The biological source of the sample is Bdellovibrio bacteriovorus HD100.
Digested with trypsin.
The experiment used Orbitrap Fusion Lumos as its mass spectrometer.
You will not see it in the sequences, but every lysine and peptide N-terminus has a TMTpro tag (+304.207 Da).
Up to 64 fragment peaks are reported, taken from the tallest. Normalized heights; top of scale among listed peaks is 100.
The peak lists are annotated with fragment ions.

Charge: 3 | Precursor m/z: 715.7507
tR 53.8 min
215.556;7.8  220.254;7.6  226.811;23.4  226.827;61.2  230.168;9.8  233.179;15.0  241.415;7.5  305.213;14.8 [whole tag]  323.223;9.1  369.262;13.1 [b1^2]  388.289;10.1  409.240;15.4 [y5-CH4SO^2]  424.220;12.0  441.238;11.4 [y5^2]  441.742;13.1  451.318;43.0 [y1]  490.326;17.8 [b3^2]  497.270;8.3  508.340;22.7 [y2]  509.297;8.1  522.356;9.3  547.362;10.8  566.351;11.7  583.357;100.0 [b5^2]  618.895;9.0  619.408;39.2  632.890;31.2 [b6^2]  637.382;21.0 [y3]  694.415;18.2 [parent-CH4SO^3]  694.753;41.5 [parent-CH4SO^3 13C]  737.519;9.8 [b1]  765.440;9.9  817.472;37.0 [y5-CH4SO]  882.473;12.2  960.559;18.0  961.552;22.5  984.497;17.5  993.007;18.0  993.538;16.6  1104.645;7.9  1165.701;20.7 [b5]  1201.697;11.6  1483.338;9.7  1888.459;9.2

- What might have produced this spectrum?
  KIEADVPM(ox)EGK [99%]